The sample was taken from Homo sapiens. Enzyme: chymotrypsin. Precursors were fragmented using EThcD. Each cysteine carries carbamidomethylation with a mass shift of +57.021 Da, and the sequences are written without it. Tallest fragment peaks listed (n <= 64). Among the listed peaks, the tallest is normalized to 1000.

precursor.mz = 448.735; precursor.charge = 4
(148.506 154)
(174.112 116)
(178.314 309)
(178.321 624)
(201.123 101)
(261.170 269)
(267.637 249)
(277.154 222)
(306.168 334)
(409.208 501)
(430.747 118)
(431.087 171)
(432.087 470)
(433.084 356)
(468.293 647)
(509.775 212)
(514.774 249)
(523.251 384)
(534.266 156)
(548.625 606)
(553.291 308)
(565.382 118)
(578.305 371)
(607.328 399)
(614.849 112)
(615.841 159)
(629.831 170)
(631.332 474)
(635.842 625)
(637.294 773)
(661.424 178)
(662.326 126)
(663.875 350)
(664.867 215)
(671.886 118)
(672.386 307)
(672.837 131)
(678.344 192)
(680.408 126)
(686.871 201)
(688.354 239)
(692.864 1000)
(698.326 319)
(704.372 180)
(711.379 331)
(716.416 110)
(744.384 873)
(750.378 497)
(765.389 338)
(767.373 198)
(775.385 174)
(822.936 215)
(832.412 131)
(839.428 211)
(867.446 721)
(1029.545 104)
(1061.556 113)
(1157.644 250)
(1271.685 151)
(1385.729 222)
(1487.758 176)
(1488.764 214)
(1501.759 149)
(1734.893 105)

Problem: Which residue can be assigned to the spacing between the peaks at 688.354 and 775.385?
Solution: It works out to 87.031, which fits serine (S) (residue mass 87.032).

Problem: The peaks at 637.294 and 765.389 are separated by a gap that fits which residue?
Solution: The separation is 128.095, consistent with lysine (K) at residue mass 128.095.

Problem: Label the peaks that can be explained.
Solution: 534.266 y4 | 267.637 y4++ | 704.372 y6 | 306.168 z2 | 631.332 z5 | 688.354 z6 | 775.385 z7 | 514.774 z9++ | 635.842 z11++ | 692.864 z12++ | 750.378 z13++ | 277.154 b2 | 629.831 b11++ | 409.208 c3 | 523.251 c4 | 637.294 c5 | 765.389 c6 | 509.775 c8++ | 553.291 c9++ | 686.871 c12++ | 1487.758 c13 | 744.384 c13++ | 548.625 c14+++ | 1029.545 z9+H | 1157.644 z10+H | 1271.685 z11+H | 1385.729 z12+H | 1488.764 c13 M+1

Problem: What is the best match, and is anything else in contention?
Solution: IYDNNKRPSGIPDRF - 99%

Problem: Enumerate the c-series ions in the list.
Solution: c3, c4, c5, c6, c8, c9, c12, c13 and c14.

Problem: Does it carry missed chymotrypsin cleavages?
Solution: Count: 1. Location: after Y2.

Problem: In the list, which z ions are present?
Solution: z2, z5, z6, z7, z9, z11, z12 and z13.